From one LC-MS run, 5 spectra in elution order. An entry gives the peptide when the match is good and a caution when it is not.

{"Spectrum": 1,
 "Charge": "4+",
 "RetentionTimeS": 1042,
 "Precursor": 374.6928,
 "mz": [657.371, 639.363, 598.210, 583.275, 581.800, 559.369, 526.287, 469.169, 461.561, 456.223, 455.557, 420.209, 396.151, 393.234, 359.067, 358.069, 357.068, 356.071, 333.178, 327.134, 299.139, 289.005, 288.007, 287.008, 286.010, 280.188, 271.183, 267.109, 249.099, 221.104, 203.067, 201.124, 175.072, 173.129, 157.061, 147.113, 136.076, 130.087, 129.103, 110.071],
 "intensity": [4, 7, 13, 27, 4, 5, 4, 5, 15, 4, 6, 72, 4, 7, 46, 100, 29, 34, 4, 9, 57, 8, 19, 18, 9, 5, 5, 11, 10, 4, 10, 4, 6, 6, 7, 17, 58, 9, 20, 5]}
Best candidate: LSDEHEPEQRKK - fairly confident, 90%
Modifications: none
Elemental formula: C62H102N20O23
Error: -0.4 ppm
Backbone bonds with an ion: 6 of 11
Protein match: Lariat debranching enzyme (DBR1, Q9UK59)
Position in protein: 513-524
Organism: Homo sapiens
Assigned peaks: 110.071 -> H immonium, 129.103 -> y1-H2O, 130.087 -> y1-NH3, 147.113 -> y1, 173.129 -> a2, 201.124 -> b2, 280.188 -> y4++, 393.234 -> y6++, 461.561 -> y11+++, 526.287 -> y8++, 559.369 -> y4, 581.800 -> y9-H2O++

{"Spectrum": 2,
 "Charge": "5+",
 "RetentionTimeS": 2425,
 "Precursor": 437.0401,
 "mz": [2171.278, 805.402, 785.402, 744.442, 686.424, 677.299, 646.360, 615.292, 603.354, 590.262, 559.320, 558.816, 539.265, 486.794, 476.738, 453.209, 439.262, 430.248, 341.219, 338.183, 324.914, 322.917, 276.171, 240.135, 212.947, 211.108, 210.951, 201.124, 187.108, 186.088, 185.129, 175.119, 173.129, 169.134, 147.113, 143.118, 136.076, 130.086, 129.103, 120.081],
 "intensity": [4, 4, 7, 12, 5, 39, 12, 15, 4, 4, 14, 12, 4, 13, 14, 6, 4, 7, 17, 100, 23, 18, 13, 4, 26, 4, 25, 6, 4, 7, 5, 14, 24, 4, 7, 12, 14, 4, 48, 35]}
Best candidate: YRGVRIGGISGIFKSHDYR - confident, 99%
Modifications: none
Elemental formula: C98H153N31O26
Error: +1.7 ppm
Backbone bonds with an ion: 10 of 18
Protein match: Lariat debranching enzyme (DBR1, Q9UK59)
Position in protein: 115-133
Organism: Homo sapiens
Assigned peaks: 120.081 -> F immonium, 136.076 -> Y immonium, 173.129 -> int IS-CO, 175.119 -> y1, 201.124 -> int IS, 276.171 -> int FK, 338.183 -> y2, 341.219 -> int IGGI, 430.248 -> b8++, 453.209 -> y3, 476.738 -> y7++, 486.794 -> b9++, 558.816 -> b11++, 559.320 -> b11++ iso1, 590.262 -> y4, 677.299 -> y5, 805.402 -> y6

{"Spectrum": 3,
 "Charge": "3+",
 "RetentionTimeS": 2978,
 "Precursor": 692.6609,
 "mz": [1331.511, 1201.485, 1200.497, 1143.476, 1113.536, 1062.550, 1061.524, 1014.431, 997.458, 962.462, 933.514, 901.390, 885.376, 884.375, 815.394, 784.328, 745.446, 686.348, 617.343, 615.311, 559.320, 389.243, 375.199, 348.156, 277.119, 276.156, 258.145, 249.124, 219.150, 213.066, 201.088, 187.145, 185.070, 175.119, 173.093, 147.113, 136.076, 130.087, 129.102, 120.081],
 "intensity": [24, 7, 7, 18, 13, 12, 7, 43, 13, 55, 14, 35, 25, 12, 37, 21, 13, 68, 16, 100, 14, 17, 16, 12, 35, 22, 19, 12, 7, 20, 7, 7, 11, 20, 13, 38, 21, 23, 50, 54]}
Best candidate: AEDNADTLALVFEAPNQEK with an M+1 precursor - leaning, 70%; alternatively AEDN[Deamidated]ADTLALVFEAPNQEK - doubtful, 20%
Deamidation and a 13C precursor both add about 1 Da.
Protein match: Proliferating cell nuclear antigen (PCNA, P12004)
Position in protein: 92-110
Organism: Homo sapiens
Assigned peaks under the best match: 120.081 -> F immonium, 129.102 -> y1-H2O, 130.087 -> y1-NH3, 147.113 -> y1, 173.093 -> a2, 201.088 -> b2, 249.124 -> int FE-CO, 258.145 -> y2-H2O, 276.156 -> y2, 277.119 -> int FE, 348.156 -> int FEA, 615.311 -> y5, 686.348 -> y6, 815.394 -> y7, 901.390 -> b9, 962.462 -> y8, 997.458 -> b10-NH3, 1061.524 -> y9, 1113.536 -> b11

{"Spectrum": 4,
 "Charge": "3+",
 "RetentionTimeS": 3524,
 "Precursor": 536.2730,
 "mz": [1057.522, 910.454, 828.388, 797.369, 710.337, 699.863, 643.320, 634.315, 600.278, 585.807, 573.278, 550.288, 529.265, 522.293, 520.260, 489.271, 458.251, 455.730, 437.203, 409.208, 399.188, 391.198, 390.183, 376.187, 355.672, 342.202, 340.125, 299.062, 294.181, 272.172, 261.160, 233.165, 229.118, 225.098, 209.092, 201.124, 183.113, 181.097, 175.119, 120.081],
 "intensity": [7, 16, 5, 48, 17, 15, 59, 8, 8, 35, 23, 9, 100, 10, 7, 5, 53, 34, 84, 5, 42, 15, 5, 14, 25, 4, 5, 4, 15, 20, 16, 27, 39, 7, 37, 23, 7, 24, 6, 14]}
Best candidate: [Gln->pyro-Glu]-QPIDIFLSHDWPR - confident, 99%
Modifications: cyclisation to pyroglutamate on the N-terminus
Elemental formula: C76H107N19O20
Error: +2.0 ppm
Backbone bonds with an ion: 11 of 12
Protein match: Lariat debranching enzyme (DBR1, Q9UK59)
Position in protein: 166-178
Organism: Homo sapiens
Assigned peaks: 120.081 -> F immonium, 175.119 -> y1, 181.097 -> a2, 183.113 -> int LS-H2O, 201.124 -> int LS, 209.092 -> b2, 225.098 -> int SH, 229.118 -> int ID, 233.165 -> int IF-CO, 261.160 -> int IF, 272.172 -> y2, 294.181 -> a3, 340.125 -> int SHD, 342.202 -> int IDI, 355.672 -> y5++, 376.187 -> int DIF, 390.183 -> y6-H2O++, 399.188 -> y6++, 409.208 -> a4, 437.203 -> b4, 455.730 -> y7++, 458.251 -> y3, 489.271 -> int IDIF, 520.260 -> y8-H2O++, 522.293 -> a5, 529.265 -> y8++, 550.288 -> b5, 573.278 -> y4, 585.807 -> y9++, 634.315 -> y10-H2O++, 643.320 -> y10++, 699.863 -> y11++, 710.337 -> y5, 797.369 -> y6, 910.454 -> y7, 1057.522 -> y8

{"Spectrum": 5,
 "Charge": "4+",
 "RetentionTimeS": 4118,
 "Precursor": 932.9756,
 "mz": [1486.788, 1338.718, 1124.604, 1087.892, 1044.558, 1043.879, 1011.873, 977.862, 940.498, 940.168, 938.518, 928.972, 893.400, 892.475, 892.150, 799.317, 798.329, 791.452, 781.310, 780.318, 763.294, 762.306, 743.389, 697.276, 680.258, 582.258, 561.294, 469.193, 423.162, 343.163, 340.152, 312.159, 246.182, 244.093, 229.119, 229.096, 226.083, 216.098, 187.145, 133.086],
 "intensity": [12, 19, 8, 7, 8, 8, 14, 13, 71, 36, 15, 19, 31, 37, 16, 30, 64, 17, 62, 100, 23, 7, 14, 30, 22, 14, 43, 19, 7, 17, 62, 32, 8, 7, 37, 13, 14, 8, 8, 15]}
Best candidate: [Gln->pyro-Glu]-QEVENNTLGSPAASELLEHLKPTYWFSAHLHVK - fairly confident, 90%
Modifications: cyclisation to pyroglutamate on the N-terminus
Elemental formula: C170H254N44O51
Error: +2.6 ppm
Backbone bonds with an ion: 11 of 32
Protein match: Lariat debranching enzyme (DBR1, Q9UK59)
Position in protein: 198-230
Organism: Homo sapiens
Assigned peaks: 216.098 -> int NT, 226.083 -> int EN-H2O, 229.096 -> int NN, 229.119 -> int EV, 244.093 -> int EN, 246.182 -> y2, 312.159 -> a3, 340.152 -> b3, 343.163 -> int VEN, 469.193 -> b4, 680.258 -> b6-NH3, 697.276 -> b6, 743.389 -> y12++, 780.318 -> b7-H2O, 781.310 -> b7-NH3, 791.452 -> y7, 798.329 -> b7, 892.150 -> y23+++, 893.400 -> b8-H2O, 938.518 -> y8, 940.168 -> y25+++, 940.498 -> y25+++ iso1, 977.862 -> y26+++, 1044.558 -> y17-H2O++, 1124.604 -> y9

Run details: The sample was obtained from Homo sapiens. Proteins were subjected to digestion with trypsin. Fragmented by HCD.